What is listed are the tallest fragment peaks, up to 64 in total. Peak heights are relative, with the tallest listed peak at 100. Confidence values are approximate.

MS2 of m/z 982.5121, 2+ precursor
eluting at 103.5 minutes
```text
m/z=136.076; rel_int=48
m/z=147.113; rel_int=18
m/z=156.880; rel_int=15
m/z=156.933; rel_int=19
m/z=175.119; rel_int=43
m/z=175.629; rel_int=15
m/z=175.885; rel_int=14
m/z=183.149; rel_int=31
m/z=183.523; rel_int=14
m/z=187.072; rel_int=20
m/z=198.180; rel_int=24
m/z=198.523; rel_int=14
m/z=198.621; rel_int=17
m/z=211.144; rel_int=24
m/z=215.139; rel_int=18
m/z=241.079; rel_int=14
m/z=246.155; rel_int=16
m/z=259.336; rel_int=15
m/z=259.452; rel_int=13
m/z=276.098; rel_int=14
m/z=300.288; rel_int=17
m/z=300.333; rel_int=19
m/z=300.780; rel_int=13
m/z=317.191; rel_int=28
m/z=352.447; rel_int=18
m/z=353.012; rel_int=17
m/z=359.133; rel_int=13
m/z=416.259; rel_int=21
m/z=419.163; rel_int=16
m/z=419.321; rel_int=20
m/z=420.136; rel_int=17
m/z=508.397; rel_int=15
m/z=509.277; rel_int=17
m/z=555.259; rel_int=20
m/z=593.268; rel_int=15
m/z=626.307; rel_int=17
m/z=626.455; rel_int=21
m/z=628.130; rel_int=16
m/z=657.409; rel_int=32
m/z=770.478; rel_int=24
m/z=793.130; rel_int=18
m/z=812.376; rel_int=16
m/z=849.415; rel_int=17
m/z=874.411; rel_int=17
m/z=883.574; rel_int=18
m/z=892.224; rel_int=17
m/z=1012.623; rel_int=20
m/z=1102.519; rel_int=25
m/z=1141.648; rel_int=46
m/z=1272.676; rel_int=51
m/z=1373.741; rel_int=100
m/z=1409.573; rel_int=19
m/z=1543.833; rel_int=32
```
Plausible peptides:
- TTM[Oxidation]AGLTMEELIQLVAAR (prob. 99%)
Mods: oxidation on M3 | Formula: C83H146N22O28S2 | Precursor error: -1.1 ppm | Bonds covered: 12 of 17 | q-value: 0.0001 | Species: Homo sapiens | Measured neutral mass: 1963.010 Da | Order not shown by the fragments: T1-A4, G5-L6, Q13-L14
Annotation: 175.119 -> y1 +R | 246.155 -> y2 +A | 317.191 -> y3 +A | 416.259 -> y4 +V | 657.409 -> y6 +QL | 770.478 -> y7 +I | 883.574 -> y8 +L | 1012.623 -> y9 +E | 1141.648 -> y10 +E | 1272.676 -> y11 +M | 1373.741 -> y12 +T | 1543.833 -> y14 +GL | 276.098 -> int(M[Oxidation]AG)

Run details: This sample is of Homo sapiens origin. The study asks which proteins interact with the previously uncharacterised protein CYYR1. HEK293 cells were transfected with GFP-CYYR1 or GFP alone, and lysates were purified on GFP-Trap resin and compared by label-free quantitative proteomics, with five biological replicates per condition. Recorded for this sample: strain: HEK293; material: cell lysate; extract: GFP-Trap affinity pull-down. Proteins were cut into peptides with trypsin. Instrument: Q Exactive HF-X (fragmentation by HCD).